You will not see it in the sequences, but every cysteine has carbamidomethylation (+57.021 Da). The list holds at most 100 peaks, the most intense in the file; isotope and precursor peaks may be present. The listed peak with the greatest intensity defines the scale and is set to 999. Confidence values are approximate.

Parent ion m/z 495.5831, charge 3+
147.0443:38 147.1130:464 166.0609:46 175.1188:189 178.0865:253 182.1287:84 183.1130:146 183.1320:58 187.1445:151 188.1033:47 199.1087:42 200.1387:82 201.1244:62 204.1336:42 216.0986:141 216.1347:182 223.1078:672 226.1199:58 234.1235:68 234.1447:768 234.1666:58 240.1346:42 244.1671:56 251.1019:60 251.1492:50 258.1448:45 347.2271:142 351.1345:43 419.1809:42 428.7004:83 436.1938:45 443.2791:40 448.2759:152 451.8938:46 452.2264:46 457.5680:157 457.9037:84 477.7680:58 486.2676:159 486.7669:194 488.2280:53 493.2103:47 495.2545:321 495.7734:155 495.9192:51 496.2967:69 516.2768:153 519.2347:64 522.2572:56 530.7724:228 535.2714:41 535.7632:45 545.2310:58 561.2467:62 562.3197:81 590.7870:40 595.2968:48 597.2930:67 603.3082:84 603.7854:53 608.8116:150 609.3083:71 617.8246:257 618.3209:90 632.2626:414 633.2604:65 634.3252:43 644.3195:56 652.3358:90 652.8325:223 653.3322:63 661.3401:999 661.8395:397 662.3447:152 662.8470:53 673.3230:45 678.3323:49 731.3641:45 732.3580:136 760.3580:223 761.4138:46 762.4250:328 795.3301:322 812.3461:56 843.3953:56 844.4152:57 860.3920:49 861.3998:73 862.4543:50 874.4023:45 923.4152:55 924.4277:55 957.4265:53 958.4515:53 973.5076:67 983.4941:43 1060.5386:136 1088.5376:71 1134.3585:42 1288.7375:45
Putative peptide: YSSREGDKNTLSK
Match confidence: firm, 99%
Alternative assignments: none
Elemental formula: C61H101N19O24
Monoisotopic mass: 1483.7267 Da
Share of listed intensity explained: 49%
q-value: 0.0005
Protein match: Protein S100-A6 (S100A6, O77691)
Taxon: Equus caballus
Interpreted peaks: y12++ at 661.3401, y2+ at 234.1447, a2+ at 223.1078, y1+ at 147.1130, y12++ 13C at 661.8395, b7+ at 795.3301, y11++ at 617.8246, y12-NH3++ at 652.8325, y2-H2O+ at 216.1347, y4+ at 448.2759, y12++ 13C2 at 662.3447, y11-H2O++ at 608.8116, internal-LS-H2O at 183.1130, y3+ at 347.2271, internal-NT at 216.0986, y11++ 13C at 618.3209, y12-H2O++ at 652.3358, y5+ at 562.3197, y11-H2O++ 13C at 609.3083, y9-H2O+ at 973.5076, b9++ at 519.2347, y12-NH3++ 13C at 653.3322, internal-LS at 201.1244, b10-NH3++ at 561.2467, b2+ at 251.1019, b8+ at 923.4152, y12++ 13C3 at 662.8470, y8+ at 862.4543, internal-NT-CO at 188.1033

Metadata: The material is from Equus caballus. Digest: trypsin. Precursors were fragmented using HCD.